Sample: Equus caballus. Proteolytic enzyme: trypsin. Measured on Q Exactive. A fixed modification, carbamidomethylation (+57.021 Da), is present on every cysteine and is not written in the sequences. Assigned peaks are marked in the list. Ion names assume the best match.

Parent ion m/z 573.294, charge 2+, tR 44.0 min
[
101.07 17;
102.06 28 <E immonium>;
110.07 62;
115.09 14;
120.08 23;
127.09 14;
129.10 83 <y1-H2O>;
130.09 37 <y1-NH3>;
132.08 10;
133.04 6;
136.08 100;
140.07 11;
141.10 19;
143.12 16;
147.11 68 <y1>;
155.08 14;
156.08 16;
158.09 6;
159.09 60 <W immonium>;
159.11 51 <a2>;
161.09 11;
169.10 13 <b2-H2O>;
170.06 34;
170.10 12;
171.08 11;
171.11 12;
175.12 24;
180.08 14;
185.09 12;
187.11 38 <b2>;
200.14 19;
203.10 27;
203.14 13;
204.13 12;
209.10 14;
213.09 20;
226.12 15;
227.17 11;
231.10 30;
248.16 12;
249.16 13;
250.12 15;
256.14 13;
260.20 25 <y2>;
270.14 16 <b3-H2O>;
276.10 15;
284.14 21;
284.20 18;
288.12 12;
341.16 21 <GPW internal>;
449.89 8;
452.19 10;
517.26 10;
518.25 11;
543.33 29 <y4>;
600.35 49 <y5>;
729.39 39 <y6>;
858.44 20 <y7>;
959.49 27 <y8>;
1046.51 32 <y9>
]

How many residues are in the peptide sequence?
Number of residues: 10.

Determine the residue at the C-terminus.
It is lysine (K).

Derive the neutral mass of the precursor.
Taking the proton mass 1.00728 off the m/z and then multiplying by 2 gives 1144.573 Da.

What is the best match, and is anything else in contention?
VSTEEGPWLK (almost certain, 99%)

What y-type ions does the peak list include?
y1, y2, y4, y5, y6, y7, y8 and y9.

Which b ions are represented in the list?
b2.